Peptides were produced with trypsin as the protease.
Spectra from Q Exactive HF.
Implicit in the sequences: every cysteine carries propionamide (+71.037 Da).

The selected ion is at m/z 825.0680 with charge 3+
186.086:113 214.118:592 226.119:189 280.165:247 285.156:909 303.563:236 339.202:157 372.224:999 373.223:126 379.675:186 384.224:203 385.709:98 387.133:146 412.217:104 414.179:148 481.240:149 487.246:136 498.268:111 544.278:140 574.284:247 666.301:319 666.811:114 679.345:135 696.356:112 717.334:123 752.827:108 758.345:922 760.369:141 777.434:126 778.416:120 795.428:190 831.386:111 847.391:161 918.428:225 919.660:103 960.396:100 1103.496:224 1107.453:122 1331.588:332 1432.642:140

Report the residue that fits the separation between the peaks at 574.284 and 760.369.
Here the gap is 186.085, a match for tryptophan (W) with its residue mass of 186.079.

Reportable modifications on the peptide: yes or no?
Yes. Reportable: oxidation on M10 and oxidation on M13.

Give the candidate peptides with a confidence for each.
VNAVNPTVVM[+15.9949]TPM[+15.9949]GQAAWSDPQK [95%]; alternatively VNAVNPTVVM[+15.9949]TPMGQAAW[+15.9949]SDPQK [5%]
The fragments leave the site open.

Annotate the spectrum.
* 372.22 = y3
* 487.25 = y4
* 574.28 = y5
* 760.37 = y6
* 831.39 = y7
* 1331.59 = y12
* 666.30 = y12^2+
* 1432.64 = y13
* 214.12 = b2
* 285.16 = b3
* 384.22 = b4
* 498.27 = b5
* 696.36 = b7
* 795.43 = b8
* 481.24 = b5-NH3
* 679.35 = b7-NH3
* 777.43 = b8-H2O
* 778.42 = b8-NH3
* 186.09 = internal NA
* 226.12 = internal PQ
* 412.22 = internal VNPT
* 544.28 = internal PTVVM[+15.9949]

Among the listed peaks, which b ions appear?
b2, b3, b4, b5, b7 and b8.

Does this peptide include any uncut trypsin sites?
No missed cleavages.

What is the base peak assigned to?
The ion observed at m/z 372.224 is y3. It represents the last 3 residues (PQK), charge 1+.

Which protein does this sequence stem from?
L-xylulose reductase (DCXR, Q1JP75), residues 174 to 196.